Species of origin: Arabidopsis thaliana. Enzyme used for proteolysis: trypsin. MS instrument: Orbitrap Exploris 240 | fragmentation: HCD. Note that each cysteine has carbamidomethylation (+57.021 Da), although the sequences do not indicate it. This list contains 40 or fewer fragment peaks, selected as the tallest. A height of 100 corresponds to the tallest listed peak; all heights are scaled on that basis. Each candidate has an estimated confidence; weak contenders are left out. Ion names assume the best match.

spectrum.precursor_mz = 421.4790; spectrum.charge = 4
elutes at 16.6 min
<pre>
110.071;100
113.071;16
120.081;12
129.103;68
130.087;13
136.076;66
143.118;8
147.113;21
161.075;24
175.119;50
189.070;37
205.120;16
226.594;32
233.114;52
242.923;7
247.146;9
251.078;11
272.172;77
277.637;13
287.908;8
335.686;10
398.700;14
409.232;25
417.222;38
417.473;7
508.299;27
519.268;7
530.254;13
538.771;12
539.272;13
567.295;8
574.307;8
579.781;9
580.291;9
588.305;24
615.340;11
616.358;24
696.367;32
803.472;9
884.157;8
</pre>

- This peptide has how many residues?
  Number of residues: 14.

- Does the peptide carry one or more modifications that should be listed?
  None to report.

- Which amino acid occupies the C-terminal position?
  R, that is, arginine.

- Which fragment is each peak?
  110.071 [H immonium] | 136.076 [Y immonium] | 175.119 [y1] | 205.120 [y3++] | 272.172 [y2] | 409.232 [y3] | 417.222 [precursor-NH3++++] | 417.473 [precursor-NH3++++ 13C] | 508.299 [y4] | 530.254 [b9-NH3++] | 538.771 [b9++] | 539.272 [b9++ 13C] | 588.305 [b10++] | 616.358 [y11++] | 696.367 [y12++]

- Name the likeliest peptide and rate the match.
  KYCVRPNTGVVHPR
Confidence in the match: very strong

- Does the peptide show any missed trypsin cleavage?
  1 skipped, after K1.

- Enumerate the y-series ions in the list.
  y1, y2, y3, y4, y11 and y12.